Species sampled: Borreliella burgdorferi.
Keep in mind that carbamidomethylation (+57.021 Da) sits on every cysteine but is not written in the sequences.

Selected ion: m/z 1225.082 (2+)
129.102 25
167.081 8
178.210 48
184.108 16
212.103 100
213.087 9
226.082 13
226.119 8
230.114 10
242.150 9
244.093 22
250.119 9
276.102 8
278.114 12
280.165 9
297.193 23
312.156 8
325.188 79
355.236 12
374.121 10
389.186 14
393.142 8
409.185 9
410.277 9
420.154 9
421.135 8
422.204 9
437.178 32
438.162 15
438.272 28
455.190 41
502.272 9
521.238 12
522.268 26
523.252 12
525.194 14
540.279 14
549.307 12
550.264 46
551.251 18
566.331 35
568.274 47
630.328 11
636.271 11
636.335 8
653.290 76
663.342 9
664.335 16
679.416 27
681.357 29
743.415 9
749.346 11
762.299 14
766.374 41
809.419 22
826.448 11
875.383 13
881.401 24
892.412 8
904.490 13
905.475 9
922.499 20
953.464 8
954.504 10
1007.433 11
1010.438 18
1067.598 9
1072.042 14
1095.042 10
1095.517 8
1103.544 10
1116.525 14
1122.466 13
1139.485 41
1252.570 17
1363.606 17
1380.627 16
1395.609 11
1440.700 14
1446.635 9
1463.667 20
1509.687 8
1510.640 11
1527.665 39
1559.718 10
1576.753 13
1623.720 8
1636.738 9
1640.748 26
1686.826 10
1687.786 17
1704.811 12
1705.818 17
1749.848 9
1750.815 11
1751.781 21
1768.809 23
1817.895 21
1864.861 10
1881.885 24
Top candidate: ENPNILQIM(ox)QIEEDIKNYDN
Confidence in the match: 99%
Cleavages seen: 14 of 19; Neutral mass: 2448.149 Da
Ions assigned:
- y4, 525.194
- y5, 653.290
- y6, 766.374
- y7, 881.401
- y8, 1010.438
- y9, 1139.485
- y10, 1252.570
- y11, 1380.627
- y12, 1527.665
- y13, 1640.748
- y14, 1768.809
- y15, 1881.885
- y18^2+, 1103.544
- b2, 244.093
- b4, 455.190
- b5, 568.274
- b6, 681.357
- b7, 809.419
- b8, 922.499
- y3-18, 393.142
- y6-17, 749.346
- y9-17, 1122.466
- y11-17, 1363.606
- y12-64, 1463.667
- y12-17, 1510.640
- y13-64, 1576.753
- y13-17, 1623.720
- y14-64, 1704.811
- y14-17, 1751.781
- y15-64, 1817.895
- y15-17, 1864.861
- b2-18, 226.082
- b4-18, 437.178
- b4-17, 438.162
- b5-18, 550.264
- b5-17, 551.251
- b6-18, 663.342
- b6-17, 664.335
- b8-18, 904.490
- b8-17, 905.475
- a5, 540.279
- internal-NP-28, 184.108
- internal-NP, 212.103
- internal-LQ, 242.150
- internal-NY-28, 250.119
- internal-M(ox)Q, 276.102
- internal-NY, 278.114
- internal-PNI, 325.188
- internal-ILQ, 355.236
- internal-EED, 374.121
- internal-QIM(ox), 389.186
- internal-PNIL, 438.272
- internal-LQIM(ox), 502.272
- internal-KNYD, 521.238
- internal-PNILQ, 566.331
- internal-PNILQI, 679.416
- y14-64 isotope, 1705.818